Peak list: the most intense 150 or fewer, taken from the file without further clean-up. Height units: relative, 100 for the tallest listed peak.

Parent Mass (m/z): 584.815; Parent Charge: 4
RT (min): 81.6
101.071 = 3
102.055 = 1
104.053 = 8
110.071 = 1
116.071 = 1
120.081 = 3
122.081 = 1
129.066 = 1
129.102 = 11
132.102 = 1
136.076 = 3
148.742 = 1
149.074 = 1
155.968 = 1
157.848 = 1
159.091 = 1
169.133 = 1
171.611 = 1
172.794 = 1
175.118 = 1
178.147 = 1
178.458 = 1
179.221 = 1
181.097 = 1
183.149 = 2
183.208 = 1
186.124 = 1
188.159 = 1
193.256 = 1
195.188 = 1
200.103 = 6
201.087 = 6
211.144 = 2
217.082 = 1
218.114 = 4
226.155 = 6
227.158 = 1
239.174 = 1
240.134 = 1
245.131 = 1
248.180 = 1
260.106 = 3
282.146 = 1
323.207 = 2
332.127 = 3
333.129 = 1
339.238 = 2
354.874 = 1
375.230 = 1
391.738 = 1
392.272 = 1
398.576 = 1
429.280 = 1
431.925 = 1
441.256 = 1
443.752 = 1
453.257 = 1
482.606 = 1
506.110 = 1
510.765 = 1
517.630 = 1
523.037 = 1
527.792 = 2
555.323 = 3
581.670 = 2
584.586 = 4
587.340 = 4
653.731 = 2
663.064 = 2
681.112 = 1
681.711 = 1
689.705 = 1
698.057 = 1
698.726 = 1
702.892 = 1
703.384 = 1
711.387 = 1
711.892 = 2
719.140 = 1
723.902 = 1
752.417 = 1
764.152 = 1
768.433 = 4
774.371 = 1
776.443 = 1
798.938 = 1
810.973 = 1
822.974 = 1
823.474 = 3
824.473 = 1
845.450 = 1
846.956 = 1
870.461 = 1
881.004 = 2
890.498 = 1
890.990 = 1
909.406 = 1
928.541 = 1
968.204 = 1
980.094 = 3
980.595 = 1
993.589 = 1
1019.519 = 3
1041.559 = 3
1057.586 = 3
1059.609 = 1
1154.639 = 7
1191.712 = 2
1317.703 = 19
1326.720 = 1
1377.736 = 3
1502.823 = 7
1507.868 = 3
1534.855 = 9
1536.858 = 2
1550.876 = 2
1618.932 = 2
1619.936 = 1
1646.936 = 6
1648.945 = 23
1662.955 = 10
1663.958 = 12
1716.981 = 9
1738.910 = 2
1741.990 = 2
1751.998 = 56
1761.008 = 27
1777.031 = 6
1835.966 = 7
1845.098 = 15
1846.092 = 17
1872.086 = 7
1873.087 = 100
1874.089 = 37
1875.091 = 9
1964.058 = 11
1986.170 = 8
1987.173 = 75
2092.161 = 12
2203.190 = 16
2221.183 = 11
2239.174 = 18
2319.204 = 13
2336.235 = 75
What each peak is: 116.071 is y1 +P, 375.230 is y6 2+, 1041.559 is y8 +YE, 1154.639 is y9 +L, 1317.703 is y10 +Y, 482.606 is y11 3+ +K, 1502.823 is y12 +G, 1835.966 is y14 +FW, 1964.058 is y15 +K, 2092.161 is y16 +K, 698.057 is y16 3+, 1019.519 is b8, 2221.183 is b17, 217.082 is a2, 2336.235 is precursor, 102.055 is imm. E, 110.071 is imm. H, 120.081 is imm. F, 136.076 is imm. Y, 159.091 is imm. W
Candidate peptides:
- DEKKFWGKYLYEIARRHP 0.90
Modified residues: none
Formula: C110H162N30O27
Theoretical neutral mass: 2335.2226 Da
Bonds covered: 10 of 17
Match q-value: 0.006
Stretches of unproven order: D1-E2, F5-W6, Y11-E12, I13-H17

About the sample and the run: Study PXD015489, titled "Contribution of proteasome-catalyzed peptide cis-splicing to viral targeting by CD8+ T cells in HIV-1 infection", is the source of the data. Taxonomy: Homo sapiens. Cells lysed, HLA-I complexes immunoprecipitated with W6/32, peptides acid-eluted, RP-HPLC fractionated (odd/even pools without beta2-microglobulin), label-free LC-MS/MS on Orbitrap Fusion Lumos with de novo sequencing. The sample: strain: CD4.221 HLA-C*03:03 transfectant; material: B cell line cells; treatment: HIV-1 NL4-3 infection; extract: HLA class I-bound peptides (W6/32 immunoprecipitation). Protease treatment was omitted before the peptides were measured. Tandem mass spectra were obtained on Orbitrap Fusion Lumos.